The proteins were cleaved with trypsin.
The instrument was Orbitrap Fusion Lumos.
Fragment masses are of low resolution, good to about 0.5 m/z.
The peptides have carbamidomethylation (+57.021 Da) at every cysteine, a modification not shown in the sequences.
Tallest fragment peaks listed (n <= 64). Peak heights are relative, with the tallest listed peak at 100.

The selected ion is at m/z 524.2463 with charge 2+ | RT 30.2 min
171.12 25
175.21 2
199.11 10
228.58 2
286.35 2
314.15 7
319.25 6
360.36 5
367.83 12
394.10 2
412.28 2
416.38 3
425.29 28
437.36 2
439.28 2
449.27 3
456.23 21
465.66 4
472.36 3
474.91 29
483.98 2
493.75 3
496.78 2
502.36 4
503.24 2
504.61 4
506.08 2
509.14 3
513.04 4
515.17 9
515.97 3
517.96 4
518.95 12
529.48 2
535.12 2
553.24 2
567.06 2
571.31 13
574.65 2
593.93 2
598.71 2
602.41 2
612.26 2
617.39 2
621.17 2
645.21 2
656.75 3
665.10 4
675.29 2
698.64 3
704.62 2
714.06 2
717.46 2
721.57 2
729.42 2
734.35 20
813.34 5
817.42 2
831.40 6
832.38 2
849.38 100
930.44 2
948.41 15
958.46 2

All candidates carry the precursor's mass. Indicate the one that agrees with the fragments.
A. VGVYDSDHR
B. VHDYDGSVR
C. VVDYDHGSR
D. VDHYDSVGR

Candidate C: VVDYDHGSR. Number of matched b and y ions: 5 for A, 5 for B, 17 for C and 6 for D.

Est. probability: 99%
Matched peaks: 171.12 a2, 175.21 y1, 199.11 b2, 314.15 b3, 319.25 y3, 367.83 y6++, 425.29 y7++, 439.28 y4-NH3, 449.27 a4, 456.23 y4, 474.91 y8++, 515.17 parent-H2O++, 553.24 y5-H2O, 571.31 y5, 734.35 y6, 831.40 y7-H2O, 849.38 y7, 948.41 y8